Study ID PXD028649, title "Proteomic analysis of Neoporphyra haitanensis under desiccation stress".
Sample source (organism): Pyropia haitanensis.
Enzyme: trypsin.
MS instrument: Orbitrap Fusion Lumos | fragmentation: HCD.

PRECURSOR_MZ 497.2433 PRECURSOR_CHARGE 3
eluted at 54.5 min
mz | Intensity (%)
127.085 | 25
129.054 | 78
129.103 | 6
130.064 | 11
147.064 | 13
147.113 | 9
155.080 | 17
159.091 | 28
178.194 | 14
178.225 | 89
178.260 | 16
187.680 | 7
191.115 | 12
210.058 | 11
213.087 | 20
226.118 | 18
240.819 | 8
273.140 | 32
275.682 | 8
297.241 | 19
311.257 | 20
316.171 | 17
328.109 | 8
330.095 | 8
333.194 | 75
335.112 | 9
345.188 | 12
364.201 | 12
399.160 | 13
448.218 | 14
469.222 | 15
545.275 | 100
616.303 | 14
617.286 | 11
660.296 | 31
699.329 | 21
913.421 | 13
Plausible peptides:
* GPAFWGTLDPDWK: 0.99
Molecular formula: C72H96N16O19
Calculated monoisotopic mass: 1488.7038 Da
Share of listed intensity explained: 50%
Backbone bonds with an ion: 7 of 12
Source protein: Carbonic anhydrase (A0A075WUA8)
Position in protein: 49-61
Order not fixed by the main ion series: G1-P2, F4-L8
Labelled peaks:
mz,ion
147.113,y1
333.194,y2
448.218,y3
545.275,y4
273.140,y4²⁺
660.296,y5
155.080,b2
226.118,b3
129.103,y1-H2O
316.171,y2-NH3
699.329,b7-H2O
127.085,a2
213.087,DP internal
159.091,immonium W